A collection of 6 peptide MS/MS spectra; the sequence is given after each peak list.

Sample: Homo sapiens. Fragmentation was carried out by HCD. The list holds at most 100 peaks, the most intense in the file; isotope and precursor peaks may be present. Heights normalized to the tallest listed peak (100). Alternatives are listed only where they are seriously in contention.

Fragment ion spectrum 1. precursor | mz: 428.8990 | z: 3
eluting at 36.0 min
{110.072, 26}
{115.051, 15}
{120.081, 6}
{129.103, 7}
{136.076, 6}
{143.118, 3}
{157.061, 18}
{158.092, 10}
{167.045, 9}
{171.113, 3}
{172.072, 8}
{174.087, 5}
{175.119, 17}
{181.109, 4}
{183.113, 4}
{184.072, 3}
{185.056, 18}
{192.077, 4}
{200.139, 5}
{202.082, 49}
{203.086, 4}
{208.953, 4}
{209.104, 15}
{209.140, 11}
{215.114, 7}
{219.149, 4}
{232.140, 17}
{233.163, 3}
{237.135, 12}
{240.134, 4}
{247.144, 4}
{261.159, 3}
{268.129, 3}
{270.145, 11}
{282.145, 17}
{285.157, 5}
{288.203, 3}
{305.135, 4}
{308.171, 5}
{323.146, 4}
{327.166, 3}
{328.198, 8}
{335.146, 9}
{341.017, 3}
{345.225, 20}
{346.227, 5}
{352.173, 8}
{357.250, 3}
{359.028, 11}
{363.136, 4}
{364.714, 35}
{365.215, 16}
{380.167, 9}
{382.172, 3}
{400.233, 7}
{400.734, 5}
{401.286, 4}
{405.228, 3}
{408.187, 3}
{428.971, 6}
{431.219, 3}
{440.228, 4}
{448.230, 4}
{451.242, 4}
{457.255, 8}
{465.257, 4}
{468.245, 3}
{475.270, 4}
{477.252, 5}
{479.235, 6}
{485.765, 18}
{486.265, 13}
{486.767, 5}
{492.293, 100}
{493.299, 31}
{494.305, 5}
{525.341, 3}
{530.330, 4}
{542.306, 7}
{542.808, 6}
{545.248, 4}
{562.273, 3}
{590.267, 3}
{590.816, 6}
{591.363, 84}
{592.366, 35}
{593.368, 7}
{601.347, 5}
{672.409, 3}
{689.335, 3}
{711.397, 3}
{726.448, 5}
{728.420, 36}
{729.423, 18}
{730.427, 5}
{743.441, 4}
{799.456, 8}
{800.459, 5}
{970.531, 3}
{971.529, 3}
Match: SNLGNAHVFLGR
Assignment confidence: 99%
Alternative assignments: none
Formula: C56H89N19O16
Peak annotations: 110.072 immonium H, 120.081 immonium F, 143.118 internal LG-CO, 158.092 y1-NH3, 171.113 internal LG, 172.072 internal GN, 174.087 a2, 175.119 y1, 181.109 internal AH-CO, 184.072 b2-H2O, 185.056 b2-NH3, 202.082 b2, 203.086 b2 13C, 209.104 internal AH, 209.140 internal HV-CO, 215.114 y2-NH3, 219.149 internal VF-CO, 232.140 y2, 233.163 internal FL-CO, 237.135 internal HV, 247.144 internal VF, 261.159 internal FL, 285.157 internal NLG, 308.171 internal AHV, 323.146 internal NAH, 328.198 y3-NH3, 345.225 y3, 346.227 y3 13C, 364.714 y6(2+), 365.215 y6(2+) 13C, 380.167 internal GNAH, 400.233 y7(2+), 400.734 y7(2+) 13C, 457.255 y8(2+), 475.270 y4-NH3, 477.252 y9-NH3(2+), 485.765 y9(2+), 486.265 y9(2+) 13C, 486.767 y9(2+) 13C2, 492.293 y4, 493.299 y4 13C, 494.305 y4 13C2, 542.306 y10(2+), 542.808 y10(2+) 13C, 590.816 y11-NH3(2+), 591.363 y5, 592.366 y5 13C, 593.368 y5 13C2, 711.397 y6-NH3, 728.420 y6, 729.423 y6 13C, 730.427 y6 13C2, 799.456 y7, 800.459 y7 13C, 970.531 y9, 971.529 y9 13C

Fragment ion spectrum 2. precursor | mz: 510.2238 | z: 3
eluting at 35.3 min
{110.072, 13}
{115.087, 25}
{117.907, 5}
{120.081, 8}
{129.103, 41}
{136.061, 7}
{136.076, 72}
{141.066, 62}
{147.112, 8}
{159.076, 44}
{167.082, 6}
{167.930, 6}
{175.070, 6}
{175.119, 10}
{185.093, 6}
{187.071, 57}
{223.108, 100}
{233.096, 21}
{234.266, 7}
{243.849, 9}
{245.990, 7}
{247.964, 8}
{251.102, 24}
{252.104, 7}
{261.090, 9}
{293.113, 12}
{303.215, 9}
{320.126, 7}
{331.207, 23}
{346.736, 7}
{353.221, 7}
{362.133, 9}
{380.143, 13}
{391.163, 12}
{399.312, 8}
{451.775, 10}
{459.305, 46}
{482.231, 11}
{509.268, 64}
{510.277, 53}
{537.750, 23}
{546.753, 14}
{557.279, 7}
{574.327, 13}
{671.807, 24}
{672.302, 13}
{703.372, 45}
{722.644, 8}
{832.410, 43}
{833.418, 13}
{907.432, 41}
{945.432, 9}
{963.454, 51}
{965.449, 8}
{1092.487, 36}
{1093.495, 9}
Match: ADSYEMEEDGVRK
Assignment confidence: 99%
Alternative assignments: none
Formula: C62H97N17O26S
Peak annotations: 129.103 y1-H2O, 136.076 immonium Y, 147.112 y1, 159.076 a2, 187.071 b2, 223.108 internal SY-CO, 233.096 internal EM-CO, 251.102 internal SY, 252.104 internal SY 13C, 261.090 internal EM, 293.113 internal YE, 303.215 y2, 362.133 internal SYE-H2O, 380.143 internal SYE, 459.305 y4, 482.231 y8(2+), 537.750 y9-H2O(2+), 546.753 y9(2+), 574.327 y5, 671.807 y11(2+), 672.302 y11(2+) 13C, 703.372 y6, 832.410 y7, 833.418 y7 13C, 945.432 y8-H2O, 963.454 y8, 1092.487 y9, 1093.495 y9 13C

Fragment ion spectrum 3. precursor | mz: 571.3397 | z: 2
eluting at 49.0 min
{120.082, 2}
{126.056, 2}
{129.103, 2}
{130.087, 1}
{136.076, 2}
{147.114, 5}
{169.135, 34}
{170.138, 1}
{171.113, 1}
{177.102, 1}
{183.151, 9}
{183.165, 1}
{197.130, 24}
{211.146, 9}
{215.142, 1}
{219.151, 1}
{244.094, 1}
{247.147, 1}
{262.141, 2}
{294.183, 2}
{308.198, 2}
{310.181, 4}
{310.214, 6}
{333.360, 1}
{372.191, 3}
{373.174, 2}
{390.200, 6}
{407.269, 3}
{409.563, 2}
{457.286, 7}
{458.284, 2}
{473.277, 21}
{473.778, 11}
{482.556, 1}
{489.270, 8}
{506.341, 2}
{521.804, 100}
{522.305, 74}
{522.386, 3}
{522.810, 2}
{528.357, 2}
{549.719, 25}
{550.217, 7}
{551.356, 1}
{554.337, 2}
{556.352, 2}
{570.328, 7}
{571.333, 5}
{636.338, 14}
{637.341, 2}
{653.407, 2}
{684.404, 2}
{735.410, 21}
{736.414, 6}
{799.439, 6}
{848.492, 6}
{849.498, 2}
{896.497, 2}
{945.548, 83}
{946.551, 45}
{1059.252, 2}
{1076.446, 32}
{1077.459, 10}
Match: VPPIVFVQDK
Assignment confidence: 99%
Alternative assignments: none
Formula: C55H88N12O14
Peak annotations: 120.082 immonium F, 129.103 y1-H2O, 130.087 y1-NH3, 147.114 y1, 169.135 a2, 170.138 a2 13C, 183.151 internal PI-CO, 197.130 b2, 211.146 internal PI, 219.151 internal VF-CO, 244.094 internal QD, 247.147 internal VF, 262.141 y2, 294.183 b3, 308.198 internal PPI, 310.214 internal PIV, 372.191 y3-H2O, 373.174 y3-NH3, 390.200 y3, 407.269 b4, 457.286 internal PIVF, 473.277 y8(2+), 473.778 y8(2+) 13C, 489.270 y4, 506.341 b5, 521.804 y9(2+), 522.305 y9(2+) 13C, 522.810 y9(2+) 13C2, 554.337 internal PPIVF, 556.352 internal PIVFV, 636.338 y5, 637.341 y5 13C, 653.407 b6, 735.410 y6, 736.414 y6 13C, 848.492 y7, 849.498 y7 13C, 945.548 y8, 946.551 y8 13C

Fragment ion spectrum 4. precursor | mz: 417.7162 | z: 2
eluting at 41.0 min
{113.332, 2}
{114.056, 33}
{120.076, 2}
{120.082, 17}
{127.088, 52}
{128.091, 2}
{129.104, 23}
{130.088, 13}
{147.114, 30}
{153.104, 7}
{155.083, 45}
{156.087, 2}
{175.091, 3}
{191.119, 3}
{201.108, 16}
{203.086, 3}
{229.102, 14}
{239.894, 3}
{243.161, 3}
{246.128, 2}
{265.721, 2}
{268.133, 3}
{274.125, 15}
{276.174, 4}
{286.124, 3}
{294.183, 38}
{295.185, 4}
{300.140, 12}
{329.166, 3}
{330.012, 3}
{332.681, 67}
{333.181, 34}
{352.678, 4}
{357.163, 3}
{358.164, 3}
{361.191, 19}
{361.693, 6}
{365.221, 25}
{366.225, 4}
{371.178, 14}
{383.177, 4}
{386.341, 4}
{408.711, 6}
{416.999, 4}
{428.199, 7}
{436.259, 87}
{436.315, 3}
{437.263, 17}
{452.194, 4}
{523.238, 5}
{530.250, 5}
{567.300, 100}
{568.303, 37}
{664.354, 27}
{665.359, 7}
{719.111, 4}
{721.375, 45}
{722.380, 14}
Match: (ac)-AGPMAAFK
Assignment confidence: 99%
Alternative assignments: none
Formula: C38H59N9O10S
Peak annotations: 114.056 b1, 120.082 immonium F, 127.088 internal GP-CO, 128.091 internal GP-CO 13C, 129.104 y1-H2O, 130.088 y1-NH3, 147.114 y1, 155.083 internal GP, 156.087 internal GP 13C, 175.091 internal MA-CO, 201.108 internal PM-CO, 203.086 internal MA, 229.102 internal PM, 268.133 b3, 274.125 internal MAA, 276.174 y2-H2O, 286.124 internal GPM, 294.183 y2, 295.185 y2 13C, 300.140 internal PMA, 332.681 y6(2+), 333.181 y6(2+) 13C, 352.678 y7-NH3(2+), 357.163 internal GPMA, 361.191 y7(2+), 361.693 y7(2+) 13C, 365.221 y3, 366.225 y3 13C, 371.178 internal PMAA, 408.711 precursor-H2O(2+), 436.259 y4, 437.263 y4 13C, 523.238 b6-H2O, 567.300 y5, 568.303 y5 13C, 664.354 y6, 665.359 y6 13C, 721.375 y7, 722.380 y7 13C

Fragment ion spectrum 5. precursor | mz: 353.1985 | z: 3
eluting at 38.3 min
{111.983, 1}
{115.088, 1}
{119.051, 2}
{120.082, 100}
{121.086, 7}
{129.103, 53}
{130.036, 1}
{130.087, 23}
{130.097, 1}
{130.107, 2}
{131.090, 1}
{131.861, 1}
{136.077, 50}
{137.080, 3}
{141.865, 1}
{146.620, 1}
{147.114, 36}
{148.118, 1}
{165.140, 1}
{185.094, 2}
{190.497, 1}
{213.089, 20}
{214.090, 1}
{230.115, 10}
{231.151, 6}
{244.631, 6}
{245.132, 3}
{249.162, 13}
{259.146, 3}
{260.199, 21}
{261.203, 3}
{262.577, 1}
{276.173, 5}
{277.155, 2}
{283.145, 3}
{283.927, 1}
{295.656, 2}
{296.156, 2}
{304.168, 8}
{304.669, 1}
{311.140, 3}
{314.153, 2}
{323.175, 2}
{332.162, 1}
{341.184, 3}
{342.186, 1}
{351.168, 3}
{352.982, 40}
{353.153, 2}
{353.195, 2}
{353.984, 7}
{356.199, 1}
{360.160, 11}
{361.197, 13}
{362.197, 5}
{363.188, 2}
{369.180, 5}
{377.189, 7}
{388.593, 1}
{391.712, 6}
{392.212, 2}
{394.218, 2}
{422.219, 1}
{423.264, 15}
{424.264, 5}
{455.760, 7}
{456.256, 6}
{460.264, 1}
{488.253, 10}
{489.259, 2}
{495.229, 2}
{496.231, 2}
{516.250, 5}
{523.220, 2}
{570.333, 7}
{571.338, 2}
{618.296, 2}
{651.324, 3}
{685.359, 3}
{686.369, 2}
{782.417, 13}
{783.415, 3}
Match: FKPDFYLK
Assignment confidence: 99%
Alternative assignments: none
Formula: C54H76N10O12
Peak annotations: 120.082 immonium F, 121.086 immonium F 13C, 129.103 y1-H2O, 130.087 y1-NH3, 131.090 y1-NH3 13C, 136.077 immonium Y, 137.080 immonium Y 13C, 147.114 y1, 148.118 y1 13C, 185.094 internal PD-CO, 213.089 internal PD, 214.090 internal PD 13C, 244.631 b4(2+), 245.132 b4(2+) 13C, 259.146 b2-NH3, 260.199 y2, 261.203 y2 13C, 276.173 b2, 277.155 y4-NH3(2+), 283.145 internal FY-CO, 311.140 internal FY, 341.184 internal KPD, 356.199 b3-NH3, 360.160 internal PDF, 391.712 y6(2+), 392.212 y6(2+) 13C, 423.264 y3, 424.264 y3 13C, 455.760 y7(2+), 488.253 b4, 489.259 b4 13C, 523.220 internal PDFY, 570.333 y4, 571.338 y4 13C, 618.296 b5-NH3, 685.359 y5, 782.417 y6, 783.415 y6 13C

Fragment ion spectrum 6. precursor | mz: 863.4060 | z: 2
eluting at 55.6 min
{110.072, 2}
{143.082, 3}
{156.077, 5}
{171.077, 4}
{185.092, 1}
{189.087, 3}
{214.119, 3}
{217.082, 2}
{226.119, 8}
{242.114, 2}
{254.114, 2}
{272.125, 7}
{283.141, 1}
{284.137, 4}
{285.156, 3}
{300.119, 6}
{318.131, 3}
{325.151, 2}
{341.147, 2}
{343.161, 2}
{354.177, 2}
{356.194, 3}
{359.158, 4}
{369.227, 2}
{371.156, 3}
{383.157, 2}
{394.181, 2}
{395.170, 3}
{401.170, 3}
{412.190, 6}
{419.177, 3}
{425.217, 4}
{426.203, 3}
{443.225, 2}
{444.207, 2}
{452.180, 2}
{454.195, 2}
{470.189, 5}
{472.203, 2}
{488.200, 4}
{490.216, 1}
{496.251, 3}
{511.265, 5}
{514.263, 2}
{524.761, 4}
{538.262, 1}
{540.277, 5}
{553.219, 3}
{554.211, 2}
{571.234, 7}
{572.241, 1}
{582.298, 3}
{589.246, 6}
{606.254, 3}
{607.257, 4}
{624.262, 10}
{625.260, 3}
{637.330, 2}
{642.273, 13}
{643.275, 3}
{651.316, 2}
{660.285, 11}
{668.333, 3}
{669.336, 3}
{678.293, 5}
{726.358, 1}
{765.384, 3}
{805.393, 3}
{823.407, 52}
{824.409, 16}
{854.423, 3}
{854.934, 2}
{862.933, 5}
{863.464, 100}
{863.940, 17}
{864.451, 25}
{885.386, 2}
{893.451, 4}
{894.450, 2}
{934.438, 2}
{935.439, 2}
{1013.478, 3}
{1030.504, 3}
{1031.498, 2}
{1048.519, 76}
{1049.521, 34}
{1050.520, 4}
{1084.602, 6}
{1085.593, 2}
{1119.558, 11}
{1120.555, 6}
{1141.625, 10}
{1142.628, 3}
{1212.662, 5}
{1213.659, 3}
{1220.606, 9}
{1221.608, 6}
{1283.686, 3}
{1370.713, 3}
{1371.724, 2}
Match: STTSETAPQPGSAVQGAH
Assignment confidence: 99%
Alternative assignments: none
Formula: C70H112N22O29
Peak annotations: 110.072 immonium H, 156.077 y1, 171.077 b2-H2O, 189.087 b2, 217.082 internal SE, 226.119 internal PQ, 242.114 internal PGS, 272.125 b3-H2O, 283.141 internal QPG, 284.137 y3, 285.156 internal VQG, 300.119 internal TSE-H2O, 318.131 internal TSE, 356.194 internal AVQG, 359.158 b4-H2O, 394.181 y4-H2O, 395.170 y4-NH3, 412.190 y4, 419.177 internal TTSE, 488.200 b5-H2O, 511.265 y5, 524.761 y11(2+), 538.262 internal PQPGSA, 540.277 internal PGSAVQ, 582.298 y6, 589.246 b6-H2O, 607.257 b6, 651.316 y7-H2O, 660.285 b7-H2O, 678.293 b7, 726.358 y8, 805.393 y9-H2O, 823.407 y9, 824.409 y9 13C, 885.386 b9-H2O, 934.438 y10-NH3, 935.439 y10-NH3 13C, 1030.504 y11-H2O, 1048.519 y11, 1049.521 y11 13C, 1050.520 y11 13C2, 1119.558 y12, 1120.555 y12 13C, 1220.606 y13, 1221.608 y13 13C